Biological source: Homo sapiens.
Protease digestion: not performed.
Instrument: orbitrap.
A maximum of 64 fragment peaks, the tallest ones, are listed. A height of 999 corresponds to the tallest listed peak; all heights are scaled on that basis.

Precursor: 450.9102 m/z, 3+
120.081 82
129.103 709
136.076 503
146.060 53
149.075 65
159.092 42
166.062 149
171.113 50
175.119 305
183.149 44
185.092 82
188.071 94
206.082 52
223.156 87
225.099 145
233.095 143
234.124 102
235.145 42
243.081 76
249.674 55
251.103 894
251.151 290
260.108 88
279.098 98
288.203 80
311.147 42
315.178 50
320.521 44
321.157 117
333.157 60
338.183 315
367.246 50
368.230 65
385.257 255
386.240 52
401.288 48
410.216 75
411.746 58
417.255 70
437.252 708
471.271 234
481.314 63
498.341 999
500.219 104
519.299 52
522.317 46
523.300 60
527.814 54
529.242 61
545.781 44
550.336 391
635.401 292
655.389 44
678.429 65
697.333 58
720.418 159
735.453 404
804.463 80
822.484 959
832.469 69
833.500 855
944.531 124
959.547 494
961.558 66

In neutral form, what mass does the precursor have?
Subtract 1.00728 from the m/z and multiply the result by 3: 1349.709 Da.

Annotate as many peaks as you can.
175.119 y1, 338.183 y2, 437.252 y3, 550.336 y4, 678.429 y5, 735.453 y6, 368.230 y6 2+, 822.484 y7, 411.746 y7 2+, 959.547 y8, 320.521 y8 3+, 279.098 b2, 529.242 b4, 321.157 y2-NH3, 471.271 y8-H2O 2+, 527.814 y9-H2O 2+, 251.103 a2, 223.156 internal LH-CO, 225.099 internal HS, 251.151 internal LH, 386.240 internal SGKI, 410.216 internal HSGK, 136.076 Imm-Y

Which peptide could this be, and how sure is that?
1. DYLHSGKIVYR | 99%